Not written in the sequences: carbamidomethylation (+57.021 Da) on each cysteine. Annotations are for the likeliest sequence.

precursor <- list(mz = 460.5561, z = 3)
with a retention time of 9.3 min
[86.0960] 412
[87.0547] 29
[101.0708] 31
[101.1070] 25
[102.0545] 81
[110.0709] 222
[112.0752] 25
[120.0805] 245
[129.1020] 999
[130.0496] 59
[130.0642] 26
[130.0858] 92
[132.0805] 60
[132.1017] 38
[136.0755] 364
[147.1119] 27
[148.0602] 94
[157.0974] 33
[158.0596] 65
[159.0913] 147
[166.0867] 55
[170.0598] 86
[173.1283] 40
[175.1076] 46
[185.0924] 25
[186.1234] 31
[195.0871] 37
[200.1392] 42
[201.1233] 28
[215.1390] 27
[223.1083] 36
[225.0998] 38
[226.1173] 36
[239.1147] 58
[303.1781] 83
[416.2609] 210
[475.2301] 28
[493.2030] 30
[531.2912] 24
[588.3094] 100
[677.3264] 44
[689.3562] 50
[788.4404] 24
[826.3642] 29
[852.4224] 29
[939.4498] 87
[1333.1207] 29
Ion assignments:
132.10 → y(1) +L
416.26 → y(3) +QR
531.29 → y(4) +D
588.31 → y(5) +G
689.36 → y(6) +T
852.42 → y(7) +Y
939.45 → y(8) +S
185.09 → b(2)-H2O
175.11 → a(2)
86.10 → imm L/I
101.07 → imm Q
110.07 → imm H
136.08 → imm Y
Call: TTTHSYTGDQRL, 99%
Modifications: none
Elemental formula: C57H90N18O22
Intensity explained: 37%
Bond coverage: 7 of 11
Measured neutral mass: 1378.646 Da
Order taken from the database: T1-H4, Q10-R11

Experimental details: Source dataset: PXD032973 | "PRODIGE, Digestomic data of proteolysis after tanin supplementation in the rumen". The biological source of the sample is Medicago x varia. Prep note: protease digestion skipped.